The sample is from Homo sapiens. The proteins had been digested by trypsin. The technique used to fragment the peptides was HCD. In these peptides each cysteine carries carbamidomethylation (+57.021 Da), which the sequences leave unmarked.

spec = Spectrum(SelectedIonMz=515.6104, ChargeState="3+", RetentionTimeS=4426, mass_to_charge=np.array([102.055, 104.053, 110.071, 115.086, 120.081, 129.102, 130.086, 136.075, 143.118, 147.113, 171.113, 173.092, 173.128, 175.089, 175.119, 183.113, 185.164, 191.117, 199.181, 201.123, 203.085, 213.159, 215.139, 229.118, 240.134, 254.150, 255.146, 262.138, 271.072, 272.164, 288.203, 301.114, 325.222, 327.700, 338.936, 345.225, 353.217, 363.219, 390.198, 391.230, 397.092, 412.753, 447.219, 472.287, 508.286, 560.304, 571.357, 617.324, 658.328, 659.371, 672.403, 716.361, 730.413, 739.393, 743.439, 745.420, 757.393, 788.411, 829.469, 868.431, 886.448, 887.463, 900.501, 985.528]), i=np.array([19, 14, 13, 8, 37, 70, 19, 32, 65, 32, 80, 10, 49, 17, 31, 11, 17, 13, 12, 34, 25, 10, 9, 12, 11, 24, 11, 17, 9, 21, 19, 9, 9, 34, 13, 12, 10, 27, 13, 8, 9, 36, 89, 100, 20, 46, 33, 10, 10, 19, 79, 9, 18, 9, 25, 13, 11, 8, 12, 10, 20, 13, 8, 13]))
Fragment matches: {"147.113": "y1+ +K", "262.138": "y2+ +D", "390.198": "y4+ +GA", "447.219": "y5+ +G", "560.304": "y6+ +I", "659.371": "y7+ +V", "788.411": "y8+ +E", "716.361": "y14++", "171.113": "b2+ +LG", "272.164": "b3+ +T", "886.448": "b8+", "985.528": "b9+ +V", "129.102": "y1-H2O+", "130.086": "y1-NH3+", "254.150": "b3-H2O+", "739.393": "b7-H2O+", "868.431": "b8-H2O+", "143.118": "a2+", "301.114": "int. GGAD", "102.055": "E immonium"}
Best hit: LGTEKEVEVIGGADK
Conf.: 0.99
PTMs: none
Elemental formula: C66H113N17O25
Bond coverage: 10 of 14
Protein: Thymidine kinase, cytosolic (TK1, P04183)
Residues: 166-180
Species: Homo sapiens
Neutral mass: 1543.809 Da